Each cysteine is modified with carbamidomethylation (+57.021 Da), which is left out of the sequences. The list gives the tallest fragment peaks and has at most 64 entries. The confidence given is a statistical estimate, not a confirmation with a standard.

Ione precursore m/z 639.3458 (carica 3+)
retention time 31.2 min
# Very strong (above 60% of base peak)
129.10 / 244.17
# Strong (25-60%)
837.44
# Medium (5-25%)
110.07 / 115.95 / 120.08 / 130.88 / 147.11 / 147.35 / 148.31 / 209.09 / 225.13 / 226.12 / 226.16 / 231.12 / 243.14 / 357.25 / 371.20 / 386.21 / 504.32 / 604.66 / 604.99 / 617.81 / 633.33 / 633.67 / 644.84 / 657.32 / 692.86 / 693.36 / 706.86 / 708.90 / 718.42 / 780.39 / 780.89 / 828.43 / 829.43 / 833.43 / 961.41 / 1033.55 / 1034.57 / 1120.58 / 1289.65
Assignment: NKQEKPASSLDDVFLPK (high)
Elemental formula: C85H138N22O28; Theoretical neutral mass: 1915.0051 Da; Precursor mass error: +5.5 ppm; Share of listed intensity explained: 69%; Protein: Protein FAM193B (FAM193B, Q96PV7); Taxon: Homo sapiens; Residues the ladder does not order: N1-K2, P6-A7, S9-L10
Explained peaks: {"immonium F": 120.08, "y1-H2O": 129.10, "y1": 147.11, "b2-H2O": 225.13, "b2-NH3": 226.12, "y2-H2O": 226.16, "b2": 243.14, "y2": 244.17, "y3": 357.25, "b3": 371.20, "y4": 504.32, "prec-NH3+++": 633.67, "y12++": 644.84, "b12++": 657.32, "b13++": 706.86, "y13++": 708.90, "y6": 718.42, "b14++": 780.39, "b14++ isotope": 780.89, "y7": 833.43, "y15++": 837.44, "y9": 1033.55, "y10": 1120.58}

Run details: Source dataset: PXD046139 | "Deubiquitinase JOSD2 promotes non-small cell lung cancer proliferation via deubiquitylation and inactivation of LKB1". The sample material stems from Homo sapiens. The study asks how the deubiquitinase JOSD2 promotes non-small cell lung cancer growth, and it identifies LKB1 as a substrate whose kinase activity JOSD2 suppresses. The sample: material: cell lysate affinity pull-down. The proteins were cleaved with trypsin. These are HCD spectra acquired on Q Exactive Plus.